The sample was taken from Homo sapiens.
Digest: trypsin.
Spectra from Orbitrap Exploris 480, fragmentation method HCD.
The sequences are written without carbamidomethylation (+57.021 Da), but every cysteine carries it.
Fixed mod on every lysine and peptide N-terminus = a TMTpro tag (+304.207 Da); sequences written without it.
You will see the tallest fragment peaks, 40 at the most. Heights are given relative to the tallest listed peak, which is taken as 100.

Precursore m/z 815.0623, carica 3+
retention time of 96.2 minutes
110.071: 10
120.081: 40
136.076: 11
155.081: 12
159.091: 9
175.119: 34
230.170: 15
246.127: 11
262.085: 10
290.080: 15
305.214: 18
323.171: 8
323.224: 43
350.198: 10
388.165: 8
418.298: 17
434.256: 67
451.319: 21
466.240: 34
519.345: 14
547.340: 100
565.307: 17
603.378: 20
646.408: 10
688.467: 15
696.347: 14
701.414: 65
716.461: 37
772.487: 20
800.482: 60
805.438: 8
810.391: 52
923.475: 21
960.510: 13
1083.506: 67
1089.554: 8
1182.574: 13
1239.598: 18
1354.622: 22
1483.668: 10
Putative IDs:
- EIPGVCEN[Deamidated]GVCINMVGSFR (99%)
PTMs: deamidation on N8 | Molecular formula: C97[13C]7H168N26[15N]2O33S3 | Calculated monoisotopic mass: 2442.1666 Da | Precursor mass error: -0.6 ppm | Share of listed intensity explained: 75% | Backbone bonds with an ion: 15 of 18 | Measured neutral mass: 2442.165 Da | Residues the ladder does not order: P3-G4, G16-F18
Peak assignments:
110.071: 10 <?>
120.081: 40 <immonium F>
136.076: 11 <?>
155.081: 12 <int PG>
159.091: 9 <?>
175.119: 34 <y1>
230.170: 15 <?>
246.127: 11 <?>
262.085: 10 <int CE-CO>
290.080: 15 <int CE>
305.214: 18 <whole tag>
323.171: 8 <?>
323.224: 43 <?>
350.198: 10 <?>
388.165: 8 <int CIN>
418.298: 17 <?>
434.256: 67 <b1>
451.319: 21 <?>
466.240: 34 <y4>
519.345: 14 <a2>
547.340: 100 <b2>
565.307: 17 <y5>
603.378: 20 <?>
646.408: 10 <?>
688.467: 15 <?>
696.347: 14 <y6>
701.414: 65 <b4>
716.461: 37 <?>
772.487: 20 <a5>
800.482: 60 <b5>
805.438: 8 <?>
810.391: 52 <y7>
923.475: 21 <y8>
960.510: 13 <b6>
1083.506: 67 <y9>
1089.554: 8 <b7>
1182.574: 13 <y10>
1239.598: 18 <y11>
1354.622: 22 <y12>
1483.668: 10 <y13>